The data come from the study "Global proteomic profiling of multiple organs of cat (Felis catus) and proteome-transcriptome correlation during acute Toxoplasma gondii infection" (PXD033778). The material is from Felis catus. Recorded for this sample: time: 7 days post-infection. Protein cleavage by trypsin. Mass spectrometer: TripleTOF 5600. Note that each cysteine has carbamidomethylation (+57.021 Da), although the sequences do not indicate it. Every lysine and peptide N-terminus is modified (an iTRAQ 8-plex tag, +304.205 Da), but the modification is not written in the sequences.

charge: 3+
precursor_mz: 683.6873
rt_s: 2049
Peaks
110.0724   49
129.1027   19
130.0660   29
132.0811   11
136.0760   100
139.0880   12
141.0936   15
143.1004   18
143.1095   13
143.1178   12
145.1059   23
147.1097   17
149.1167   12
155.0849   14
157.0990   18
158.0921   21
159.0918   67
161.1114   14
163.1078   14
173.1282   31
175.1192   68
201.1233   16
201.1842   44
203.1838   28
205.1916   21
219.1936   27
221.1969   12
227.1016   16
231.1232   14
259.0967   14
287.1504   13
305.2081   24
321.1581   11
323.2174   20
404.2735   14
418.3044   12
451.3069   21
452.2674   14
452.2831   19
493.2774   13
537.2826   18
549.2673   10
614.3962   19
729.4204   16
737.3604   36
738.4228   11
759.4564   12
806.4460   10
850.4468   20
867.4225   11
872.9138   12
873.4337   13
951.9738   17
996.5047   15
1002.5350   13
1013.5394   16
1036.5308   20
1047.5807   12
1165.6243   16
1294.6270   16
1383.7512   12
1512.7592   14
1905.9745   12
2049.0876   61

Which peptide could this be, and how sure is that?
#1 FFREEWLAEQAYR (99%)

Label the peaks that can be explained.
175.1192 y1+, 537.2826 y4+, 737.3604 y6+, 850.4468 y7+, 1036.5308 y8+, 1294.6270 y10+, 452.2831 b1+, 1013.5394 b5+, 1383.7512 b8+, 1512.7592 b9+, 158.0921 y1-NH3+, 321.1581 y2-NH3+, 738.4228 b3-NH3+, 996.5047 b5-NH3+, 136.0760 imm. Y, 159.0918 imm. W